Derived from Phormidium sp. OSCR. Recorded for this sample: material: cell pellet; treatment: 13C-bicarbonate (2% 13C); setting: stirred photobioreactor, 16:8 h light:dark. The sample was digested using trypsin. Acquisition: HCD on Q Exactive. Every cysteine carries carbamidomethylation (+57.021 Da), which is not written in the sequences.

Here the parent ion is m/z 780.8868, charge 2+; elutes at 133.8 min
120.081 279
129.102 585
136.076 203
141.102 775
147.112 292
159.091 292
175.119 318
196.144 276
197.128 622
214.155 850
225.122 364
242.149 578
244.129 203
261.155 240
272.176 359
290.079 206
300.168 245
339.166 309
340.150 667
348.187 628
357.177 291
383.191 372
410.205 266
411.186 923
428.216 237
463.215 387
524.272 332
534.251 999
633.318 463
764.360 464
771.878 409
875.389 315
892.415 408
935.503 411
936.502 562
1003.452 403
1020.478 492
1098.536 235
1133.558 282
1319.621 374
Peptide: QLDALQQMVADSNK (almost certain)
Modifications: none; Molecular formula: C64H109N19O24S; Termini: one end was not made by the enzyme
Marked peaks: 129.102 -> y1-H2O; 147.112 -> y1; 214.155 -> a2; 225.122 -> b2-NH3; 242.149 -> b2; 244.129 -> y2-NH3; 261.155 -> y2; 339.166 -> b3-H2O; 340.150 -> b3-NH3; 348.187 -> y3; 357.177 -> b3; 410.205 -> b4-H2O; 411.186 -> b4-NH3; 428.216 -> b4; 463.215 -> y4; 524.272 -> b5-NH3; 534.251 -> y5; 633.318 -> y6; 764.360 -> y7; 771.878 -> p-H2O++; 875.389 -> y8-NH3; 892.415 -> y8; 1003.452 -> y9-NH3; 1020.478 -> y9; 1133.558 -> y10; 1319.621 -> y12